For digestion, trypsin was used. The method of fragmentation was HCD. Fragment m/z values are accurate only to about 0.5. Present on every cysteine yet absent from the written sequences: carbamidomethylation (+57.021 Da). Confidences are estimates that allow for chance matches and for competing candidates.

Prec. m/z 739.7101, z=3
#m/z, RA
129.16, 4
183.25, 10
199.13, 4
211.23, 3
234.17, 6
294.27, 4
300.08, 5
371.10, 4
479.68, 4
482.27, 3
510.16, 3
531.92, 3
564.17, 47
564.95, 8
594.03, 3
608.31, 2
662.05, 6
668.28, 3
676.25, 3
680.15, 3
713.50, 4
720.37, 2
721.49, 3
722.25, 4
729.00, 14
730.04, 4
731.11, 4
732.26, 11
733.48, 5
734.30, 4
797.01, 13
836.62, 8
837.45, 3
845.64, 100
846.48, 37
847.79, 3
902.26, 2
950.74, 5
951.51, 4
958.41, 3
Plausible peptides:
- ESTPIPPAAENKLHPASGADSK | 90%
Molecular formula: C95H153N27O34
Mass error: +0.5 ppm
Explained intensity: 52%
Cleavages seen: 6 of 21
Neutral mass: 2216.108 Da
Order not fixed by the main ion series: E1-I5, A8-H14, P15-A16, S17-D20, S21-K22
Peak annotations:
234.17  y2
300.08  b3-H2O
510.16  b5-H2O
564.17  y6
722.25  b7
732.26  y8
797.01  y16^2+
845.64  y17^2+